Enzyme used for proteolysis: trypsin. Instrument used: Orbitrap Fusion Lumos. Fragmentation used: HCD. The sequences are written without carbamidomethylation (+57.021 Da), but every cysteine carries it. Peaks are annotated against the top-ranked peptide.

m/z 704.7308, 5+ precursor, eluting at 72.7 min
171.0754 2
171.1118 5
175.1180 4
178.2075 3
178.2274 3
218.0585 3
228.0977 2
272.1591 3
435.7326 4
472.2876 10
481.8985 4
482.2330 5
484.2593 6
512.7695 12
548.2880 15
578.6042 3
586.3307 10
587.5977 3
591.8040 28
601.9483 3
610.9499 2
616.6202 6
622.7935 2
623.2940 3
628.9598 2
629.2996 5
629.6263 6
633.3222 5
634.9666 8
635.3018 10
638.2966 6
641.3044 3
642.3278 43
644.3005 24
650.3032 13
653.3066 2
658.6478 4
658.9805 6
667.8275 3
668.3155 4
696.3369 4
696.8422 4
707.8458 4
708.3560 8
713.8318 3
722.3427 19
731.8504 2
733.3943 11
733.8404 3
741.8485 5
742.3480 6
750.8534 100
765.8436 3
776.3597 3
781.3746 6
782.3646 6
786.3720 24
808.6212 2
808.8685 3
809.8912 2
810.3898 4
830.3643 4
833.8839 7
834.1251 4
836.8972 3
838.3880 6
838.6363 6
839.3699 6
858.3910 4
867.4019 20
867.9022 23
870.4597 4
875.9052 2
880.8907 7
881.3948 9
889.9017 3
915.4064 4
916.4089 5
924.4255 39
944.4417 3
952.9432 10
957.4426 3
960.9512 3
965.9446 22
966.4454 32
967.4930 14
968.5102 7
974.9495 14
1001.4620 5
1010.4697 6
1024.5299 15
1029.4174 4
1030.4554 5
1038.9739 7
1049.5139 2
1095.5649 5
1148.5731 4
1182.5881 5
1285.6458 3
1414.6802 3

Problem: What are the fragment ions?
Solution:
m/z 175.1180: y1+
m/z 472.2876: y4+
m/z 586.3307: y5+
m/z 733.3943: y6+
m/z 870.4597: y7+
m/z 435.7326: y7++
m/z 484.2593: y8++
m/z 1024.5299: y9+
m/z 512.7695: y9++
m/z 1095.5649: y10+
m/z 548.2880: y10++
m/z 1182.5881: y11+
m/z 591.8040: y11++
m/z 642.3278: y12++
m/z 722.3427: y13++
m/z 481.8985: y13+++
m/z 750.8534: y14++
m/z 786.3720: y15++
m/z 836.8972: y16++
m/z 171.1118: b2+
m/z 272.1591: b3+
m/z 1049.5139: b10+
m/z 1148.5731: b11+
m/z 1285.6458: b12+
m/z 1414.6802: b13+
m/z 707.8458: b13++
m/z 781.3746: b14++
m/z 809.8912: b15++
m/z 867.4019: b16++
m/z 578.6042: b16+++
m/z 924.4255: b17++
m/z 616.6202: b17+++
m/z 974.9495: b18++
m/z 650.3032: b18+++
m/z 1010.4697: b19++
m/z 1038.9739: b20++
m/z 633.3222: y12-H2O++
m/z 713.8318: y13-NH3++
m/z 741.8485: y14-H2O++
m/z 742.3480: y14-NH3++
m/z 858.3910: b16-H2O++
m/z 965.9446: b18-H2O++
m/z 966.4454: b18-NH3++
m/z 1001.4620: b19-H2O++
m/z 1030.4554: b20-NH3++
m/z 218.0585: int. GC
m/z 482.2330: y13+++ iso1
m/z 810.3898: b15++ iso1
m/z 867.9022: b16++ iso1

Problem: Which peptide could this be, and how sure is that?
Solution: GLTEGLHGFHVHEFGDNTAGCTSAGPHFNPLSR, probability 99%

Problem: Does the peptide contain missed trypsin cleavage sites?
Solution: None were missed.

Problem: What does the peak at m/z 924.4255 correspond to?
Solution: The ion b17++ gives the peak at m/z 924.4255; it corresponds to the first 17 residues (GLTEGLHGFHVHEFGDN), charge 2+.